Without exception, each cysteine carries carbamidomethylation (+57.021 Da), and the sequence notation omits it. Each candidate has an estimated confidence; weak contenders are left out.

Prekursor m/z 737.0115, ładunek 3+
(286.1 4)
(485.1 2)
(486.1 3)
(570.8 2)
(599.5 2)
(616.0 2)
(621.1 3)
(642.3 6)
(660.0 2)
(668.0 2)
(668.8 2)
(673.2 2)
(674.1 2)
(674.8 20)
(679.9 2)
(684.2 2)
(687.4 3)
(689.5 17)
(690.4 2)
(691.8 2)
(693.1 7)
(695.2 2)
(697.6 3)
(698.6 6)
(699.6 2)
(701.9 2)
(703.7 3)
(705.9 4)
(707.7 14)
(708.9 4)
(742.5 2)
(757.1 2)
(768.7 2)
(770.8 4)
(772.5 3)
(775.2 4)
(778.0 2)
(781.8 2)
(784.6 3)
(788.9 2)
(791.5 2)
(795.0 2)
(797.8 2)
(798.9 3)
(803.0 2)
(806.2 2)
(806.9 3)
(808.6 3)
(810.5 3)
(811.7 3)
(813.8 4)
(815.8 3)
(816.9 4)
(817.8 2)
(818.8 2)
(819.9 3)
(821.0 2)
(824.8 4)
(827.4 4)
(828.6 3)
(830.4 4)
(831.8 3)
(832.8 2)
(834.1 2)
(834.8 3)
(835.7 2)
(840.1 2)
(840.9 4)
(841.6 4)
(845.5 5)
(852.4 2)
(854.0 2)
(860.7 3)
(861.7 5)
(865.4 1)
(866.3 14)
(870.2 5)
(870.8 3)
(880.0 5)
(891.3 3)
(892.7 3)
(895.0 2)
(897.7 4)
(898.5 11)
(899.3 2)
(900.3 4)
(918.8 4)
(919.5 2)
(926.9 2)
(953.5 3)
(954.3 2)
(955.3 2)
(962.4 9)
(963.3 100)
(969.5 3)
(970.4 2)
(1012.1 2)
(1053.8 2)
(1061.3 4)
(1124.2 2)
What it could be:
1. DALAHNYLAPYHDPTDEPVA (90%)
Elemental formula: C99H141N25O33 | Precursor mass error: +0.1 ppm | Cleavages seen: 4 of 19 | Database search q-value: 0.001 | Protein match: Mitogen-activated protein kinase sty1 (sty1, Q09892) | Organism: Schizosaccharomyces pombe | Measured neutral mass: 2208.013 Da | Residues the ladder does not order: D1-L8, P10-E17, P18-V19
Marked peaks: 286.1 is y3, 707.7 is b19^3, 898.5 is b8, 899.3 is b8 isotope, 962.4 is b17^2 or y9-H2O, 963.3 is y9-NH3, 969.5 is b9, 970.4 is b9 isotope

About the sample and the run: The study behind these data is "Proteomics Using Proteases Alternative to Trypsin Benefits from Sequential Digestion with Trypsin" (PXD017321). Organism: Schizosaccharomyces pombe OY26. Sample details: strain: oy26; material: whole cell lysate; extract: in-gel digest with AspN. The proteins had been digested by Asp-N. Instrument: LTQ Orbitrap Elite (fragmentation by CID). Low-resolution MS/MS; allow 0.5 m/z on fragment masses.